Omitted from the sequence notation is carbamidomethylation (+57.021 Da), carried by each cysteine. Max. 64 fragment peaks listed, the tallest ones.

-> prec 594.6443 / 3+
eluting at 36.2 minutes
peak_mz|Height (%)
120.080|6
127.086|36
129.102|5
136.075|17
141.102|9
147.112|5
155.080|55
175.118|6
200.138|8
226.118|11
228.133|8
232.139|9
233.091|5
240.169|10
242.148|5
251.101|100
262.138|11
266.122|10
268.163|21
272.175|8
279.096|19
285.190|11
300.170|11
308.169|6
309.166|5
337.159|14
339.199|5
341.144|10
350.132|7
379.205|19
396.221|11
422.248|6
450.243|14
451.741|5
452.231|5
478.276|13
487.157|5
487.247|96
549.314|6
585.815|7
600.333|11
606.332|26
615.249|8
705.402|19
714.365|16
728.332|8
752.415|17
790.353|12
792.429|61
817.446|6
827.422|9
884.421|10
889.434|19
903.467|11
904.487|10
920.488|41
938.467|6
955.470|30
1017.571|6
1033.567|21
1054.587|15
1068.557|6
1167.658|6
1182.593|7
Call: DYAAGHIVGALNIPQDK, probability 99%
Modifications: none
Calculated mass: 1780.9108 Da
Precursor mass error: +0.2 ppm
Bond coverage: 10 of 16
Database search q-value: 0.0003
Order taken from the database: D1-Y2, A4-H6, V8-G9, A10-L11, P14-Q15
Ion assignments: y1-H2O 129.102, imm(Y) 136.075, y1 147.112, int VGA 228.133, int GAL 242.148, a2 251.101, y2 262.138, int AGH 266.122, b2 279.096, int GHI 308.169, int AAGH 337.159, int IPQ 339.199, int PQD 341.144, b3 350.132, y4 487.247, y5 600.333, b6 615.249, y6 714.365, b7 728.332, y15^2 752.415, b9 884.421, y10 1054.587, y11 1167.658, b12 1182.593
Likely co-fragmented peptide: GPLQSVQVFGR (2+), giving b2 155.080, y1 175.118, y2 232.139, b3 268.163, y3 379.205, b4 396.221, y4 478.276, y5 606.332, y6 705.402, y7 792.429, y8 920.488, y9 1033.567

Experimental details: Protease: trypsin. MS2 spectra: HCD, acquired on Orbitrap Exploris 480.